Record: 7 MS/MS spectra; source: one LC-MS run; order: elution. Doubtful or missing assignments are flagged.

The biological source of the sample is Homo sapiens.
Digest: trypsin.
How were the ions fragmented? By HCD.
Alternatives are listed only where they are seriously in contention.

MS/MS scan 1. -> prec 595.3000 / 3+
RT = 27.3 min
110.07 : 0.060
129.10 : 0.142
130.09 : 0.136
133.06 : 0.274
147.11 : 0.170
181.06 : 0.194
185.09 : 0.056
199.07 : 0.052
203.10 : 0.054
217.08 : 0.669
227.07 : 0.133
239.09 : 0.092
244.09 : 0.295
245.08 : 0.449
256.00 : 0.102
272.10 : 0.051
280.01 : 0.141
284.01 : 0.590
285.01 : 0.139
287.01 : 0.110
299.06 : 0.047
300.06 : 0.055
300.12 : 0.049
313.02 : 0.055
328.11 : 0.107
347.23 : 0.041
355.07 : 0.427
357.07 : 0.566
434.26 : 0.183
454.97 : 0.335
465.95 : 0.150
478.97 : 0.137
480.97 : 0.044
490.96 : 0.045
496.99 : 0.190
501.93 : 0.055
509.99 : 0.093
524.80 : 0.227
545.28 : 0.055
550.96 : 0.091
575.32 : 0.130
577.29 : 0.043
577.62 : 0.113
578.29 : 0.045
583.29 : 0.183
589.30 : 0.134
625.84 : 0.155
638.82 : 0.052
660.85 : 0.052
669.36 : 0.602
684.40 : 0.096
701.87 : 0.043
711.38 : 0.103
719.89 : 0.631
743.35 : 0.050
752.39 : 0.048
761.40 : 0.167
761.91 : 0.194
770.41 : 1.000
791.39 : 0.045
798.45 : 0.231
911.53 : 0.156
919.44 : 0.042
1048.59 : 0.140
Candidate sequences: {"DQ(deam)TTSTTHINHISTVK": "95%"}
Share of listed intensity explained: 55%
Source protein: Protein FAM171B (FAM171B, Q6P995)
Organism: Homo sapiens
Order taken from the database: D1-Q2, H11-I12, T14-V15
Fragment assignments:
110.07,Imm-H
129.10,y1-18
130.09,y1-17
147.11,y1
185.09,internal-TT-18
203.10,internal-TT
217.08,a2
227.07,b2-18
245.08,b2
328.11,b3-18
347.23,y3
434.26,y4
524.80,y9^2
575.32,y10^2
589.30,precursor-18^3
625.84,y11^2
660.85,y12-17^2
669.36,y12^2
684.40,y6
711.38,y13-17^2
719.89,y13^2
761.40,y14-18^2
761.91,y14-18^2 M+1
770.41,y14^2
798.45,y7
911.53,y8
1048.59,y9

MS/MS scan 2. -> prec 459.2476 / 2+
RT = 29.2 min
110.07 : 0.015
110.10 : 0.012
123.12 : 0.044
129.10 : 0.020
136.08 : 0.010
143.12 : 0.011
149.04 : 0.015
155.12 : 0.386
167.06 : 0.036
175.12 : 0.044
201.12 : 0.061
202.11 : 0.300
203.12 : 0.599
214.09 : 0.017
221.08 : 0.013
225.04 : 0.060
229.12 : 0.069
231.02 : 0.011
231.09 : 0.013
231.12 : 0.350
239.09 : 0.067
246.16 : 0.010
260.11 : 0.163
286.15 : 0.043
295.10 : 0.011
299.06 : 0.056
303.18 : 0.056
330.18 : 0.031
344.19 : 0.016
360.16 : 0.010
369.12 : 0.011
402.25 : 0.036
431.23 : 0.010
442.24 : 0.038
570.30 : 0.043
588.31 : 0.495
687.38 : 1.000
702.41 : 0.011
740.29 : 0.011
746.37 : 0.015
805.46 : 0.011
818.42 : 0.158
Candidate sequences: {"VMVEGVGAR": "99%"}
Share of listed intensity explained: 70%
Source protein: E3 ubiquitin-protein ligase MIB1 (MIB1, Q86YT6)
Organism: Homo sapiens
Order taken from the database: E4-G5
Fragment assignments:
175.12,y1
201.12,internal-VE-28
203.12,a2
229.12,internal-VE
231.12,b2
246.16,y2
286.15,y3-17
303.18,y3
330.18,b3
344.19,y7^2
360.16,internal-MVE
402.25,y4
442.24,y5-17
570.30,y6-18
588.31,y6
687.38,y7
818.42,y8

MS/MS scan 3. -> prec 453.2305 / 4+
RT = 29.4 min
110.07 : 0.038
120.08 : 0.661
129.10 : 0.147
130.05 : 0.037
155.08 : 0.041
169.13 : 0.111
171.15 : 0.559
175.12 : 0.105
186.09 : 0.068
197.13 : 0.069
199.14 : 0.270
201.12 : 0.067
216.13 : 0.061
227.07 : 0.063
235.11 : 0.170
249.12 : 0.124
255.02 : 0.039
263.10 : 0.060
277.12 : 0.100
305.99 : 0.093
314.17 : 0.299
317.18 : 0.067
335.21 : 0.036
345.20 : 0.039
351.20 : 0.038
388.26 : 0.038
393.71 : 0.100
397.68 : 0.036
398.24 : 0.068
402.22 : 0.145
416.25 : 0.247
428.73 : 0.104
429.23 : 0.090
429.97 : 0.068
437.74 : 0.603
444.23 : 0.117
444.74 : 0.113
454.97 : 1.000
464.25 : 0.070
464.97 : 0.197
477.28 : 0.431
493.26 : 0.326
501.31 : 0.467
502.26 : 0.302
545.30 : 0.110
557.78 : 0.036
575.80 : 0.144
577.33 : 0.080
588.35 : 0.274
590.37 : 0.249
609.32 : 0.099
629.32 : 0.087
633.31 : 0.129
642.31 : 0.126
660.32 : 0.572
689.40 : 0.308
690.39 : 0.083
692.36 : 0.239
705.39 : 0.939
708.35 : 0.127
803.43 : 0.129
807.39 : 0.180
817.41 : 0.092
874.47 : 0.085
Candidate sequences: {"KSTVEDFEANTSPTKR": "99%"}
Share of listed intensity explained: 51%
Source protein: Protein FAM171B (FAM171B, Q6P995)
Organism: Homo sapiens
Order taken from the database: K1-S2, P13-K15
Fragment assignments:
120.08,Imm-F
175.12,y1
186.09,internal-AN
201.12,internal-TV
216.13,b2
235.11,internal-DF-28
249.12,internal-FE-28
263.10,internal-DF
277.12,internal-FE
317.18,b3
345.20,y6^2
388.26,a4
393.71,y7-17^2
398.24,b4-18
402.22,y7^2
416.25,b4
428.73,y8-18^2
429.23,y8-17^2
437.74,y8^2
493.26,y9-18^2
501.31,y4
502.26,y9^2
545.30,b5
575.80,y10^2
588.35,y5
633.31,y11^2
642.31,b6-18
660.32,b6
689.40,y6
803.43,y7
807.39,b7
874.47,y8

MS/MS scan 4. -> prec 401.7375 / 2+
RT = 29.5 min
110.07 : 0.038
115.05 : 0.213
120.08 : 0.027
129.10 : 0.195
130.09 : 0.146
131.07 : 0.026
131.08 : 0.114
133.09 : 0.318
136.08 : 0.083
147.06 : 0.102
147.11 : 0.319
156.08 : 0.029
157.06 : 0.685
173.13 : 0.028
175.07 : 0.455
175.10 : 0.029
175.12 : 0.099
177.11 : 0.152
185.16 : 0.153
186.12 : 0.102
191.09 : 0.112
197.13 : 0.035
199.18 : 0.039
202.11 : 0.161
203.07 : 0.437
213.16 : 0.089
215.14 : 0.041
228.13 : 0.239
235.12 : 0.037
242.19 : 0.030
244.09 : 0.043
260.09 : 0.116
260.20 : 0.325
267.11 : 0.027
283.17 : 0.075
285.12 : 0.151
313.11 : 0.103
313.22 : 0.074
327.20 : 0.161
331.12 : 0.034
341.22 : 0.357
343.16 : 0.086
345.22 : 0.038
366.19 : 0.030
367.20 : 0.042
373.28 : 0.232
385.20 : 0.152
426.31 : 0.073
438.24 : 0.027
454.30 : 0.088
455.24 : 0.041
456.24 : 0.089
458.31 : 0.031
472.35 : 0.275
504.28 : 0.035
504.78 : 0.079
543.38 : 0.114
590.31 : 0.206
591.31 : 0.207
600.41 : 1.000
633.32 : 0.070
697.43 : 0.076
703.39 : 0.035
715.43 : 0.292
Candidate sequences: {"SN(deam)GAVLIK": "99%"}
Share of listed intensity explained: 54%
Source protein: Protein FAM171B (FAM171B, Q6P995)
Organism: Homo sapiens
Order taken from the database: none
Fragment assignments:
129.10,y1-18
130.09,y1-17
147.11,y1
175.07,a2
185.16,internal-VL-28
203.07,b2
213.16,internal-VL
228.13,internal-GAV
242.19,y2-18
244.09,internal-N(deam)GA
260.09,b3
260.20,y2
313.11,b4-18
331.12,b4
341.22,internal-GAVL
343.16,internal-N(deam)GAV
373.28,y3
472.35,y4
543.38,y5
600.41,y6
715.43,y7

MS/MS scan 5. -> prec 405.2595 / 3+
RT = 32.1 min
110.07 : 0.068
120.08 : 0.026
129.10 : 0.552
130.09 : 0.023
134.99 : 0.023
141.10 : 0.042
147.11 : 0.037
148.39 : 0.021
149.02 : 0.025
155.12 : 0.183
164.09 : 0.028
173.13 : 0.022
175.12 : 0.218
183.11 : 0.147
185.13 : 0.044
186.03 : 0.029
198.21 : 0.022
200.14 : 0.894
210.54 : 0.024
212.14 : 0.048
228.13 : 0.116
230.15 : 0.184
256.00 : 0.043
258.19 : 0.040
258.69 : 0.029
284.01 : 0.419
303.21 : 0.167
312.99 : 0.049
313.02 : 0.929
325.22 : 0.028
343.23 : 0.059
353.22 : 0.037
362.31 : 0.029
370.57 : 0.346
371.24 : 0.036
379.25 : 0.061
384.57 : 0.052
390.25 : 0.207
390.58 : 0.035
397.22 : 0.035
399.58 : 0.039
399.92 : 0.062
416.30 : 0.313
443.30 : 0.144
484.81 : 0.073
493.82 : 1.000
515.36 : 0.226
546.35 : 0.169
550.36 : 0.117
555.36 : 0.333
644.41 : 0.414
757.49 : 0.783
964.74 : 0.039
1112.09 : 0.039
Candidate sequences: {"NITKLEVLKR": "99%"}
Share of listed intensity explained: 54%
Source protein: Protein FAM171B (FAM171B, Q6P995)
Organism: Homo sapiens
Order taken from the database: none
Fragment assignments:
175.12,y1
200.14,a2
212.14,internal-TK-18
228.13,b2
230.15,internal-TK
258.19,y4^2
303.21,y2
325.22,internal-ITK-18
343.23,internal-ITK
379.25,y6^2
399.58,precursor-17^3
416.30,y3
443.30,y7^2
484.81,y8-18^2
493.82,y8^2
515.36,y4
550.36,y9^2
644.41,y5
757.49,y6

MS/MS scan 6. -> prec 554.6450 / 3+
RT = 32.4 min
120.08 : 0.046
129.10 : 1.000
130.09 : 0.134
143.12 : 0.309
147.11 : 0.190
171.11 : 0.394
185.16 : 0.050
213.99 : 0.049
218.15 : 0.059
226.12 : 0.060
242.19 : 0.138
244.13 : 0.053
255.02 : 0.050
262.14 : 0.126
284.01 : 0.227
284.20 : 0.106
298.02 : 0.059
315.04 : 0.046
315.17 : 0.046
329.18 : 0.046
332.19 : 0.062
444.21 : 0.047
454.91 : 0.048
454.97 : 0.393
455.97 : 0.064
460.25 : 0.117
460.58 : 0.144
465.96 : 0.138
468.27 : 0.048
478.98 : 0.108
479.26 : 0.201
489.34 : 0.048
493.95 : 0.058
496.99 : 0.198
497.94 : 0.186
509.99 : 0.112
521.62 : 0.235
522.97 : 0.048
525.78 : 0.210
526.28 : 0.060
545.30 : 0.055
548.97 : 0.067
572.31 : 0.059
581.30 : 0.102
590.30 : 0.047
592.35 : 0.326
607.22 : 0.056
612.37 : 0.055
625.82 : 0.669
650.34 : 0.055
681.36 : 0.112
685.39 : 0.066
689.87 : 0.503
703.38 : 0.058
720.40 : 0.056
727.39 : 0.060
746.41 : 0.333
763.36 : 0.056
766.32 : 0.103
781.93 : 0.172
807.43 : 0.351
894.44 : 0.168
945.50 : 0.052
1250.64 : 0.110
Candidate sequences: {"VALKAEDKSQLFNAK": "99%"}
Share of listed intensity explained: 70%
Source protein: Protein FAM171B (FAM171B, Q6P995)
Organism: Homo sapiens
Order taken from the database: none
Fragment assignments:
120.08,Imm-F
129.10,y1-18
130.09,y1-17
143.12,a2
147.11,y1
171.11,b2
218.15,y2
242.19,internal-LK
244.13,internal-DK
284.20,b3
315.17,y3-17
329.18,internal-KAE
332.19,y3
444.21,internal-KAED
460.25,y12^3
460.58,y12^3 M+1
468.27,y8^2
479.26,y4
521.62,y14^3
525.78,y9^2
548.97,precursor-17^3
581.30,y10-18^2
590.30,y10^2
592.35,y5
612.37,b6
625.82,y11^2
681.36,y12-17^2
689.87,y12^2
703.38,y6-17
720.40,y6
727.39,b7
746.41,y13^2
781.93,y14^2
807.43,y7
1250.64,y11

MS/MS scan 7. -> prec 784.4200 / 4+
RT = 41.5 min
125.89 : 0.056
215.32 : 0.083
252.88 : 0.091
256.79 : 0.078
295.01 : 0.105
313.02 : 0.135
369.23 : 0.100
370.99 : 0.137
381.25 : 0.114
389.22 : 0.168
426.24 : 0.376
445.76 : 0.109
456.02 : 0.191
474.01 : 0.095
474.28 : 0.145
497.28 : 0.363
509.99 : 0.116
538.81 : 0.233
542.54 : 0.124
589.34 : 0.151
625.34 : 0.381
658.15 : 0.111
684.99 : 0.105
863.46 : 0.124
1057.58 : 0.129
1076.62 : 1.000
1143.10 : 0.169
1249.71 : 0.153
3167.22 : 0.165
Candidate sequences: {"QRHELLLGAGSGPGAGQQQATPGALLQAGPPR picked at isotope +1": "80%"}
Fragment assignments:
369.23,y3
389.22,b6^2
426.24,y4
445.76,b7^2
474.28,b8^2
497.28,y5
538.81,y11^2
589.34,y12^2
625.34,y6
1057.58,b10-18
1076.62,y11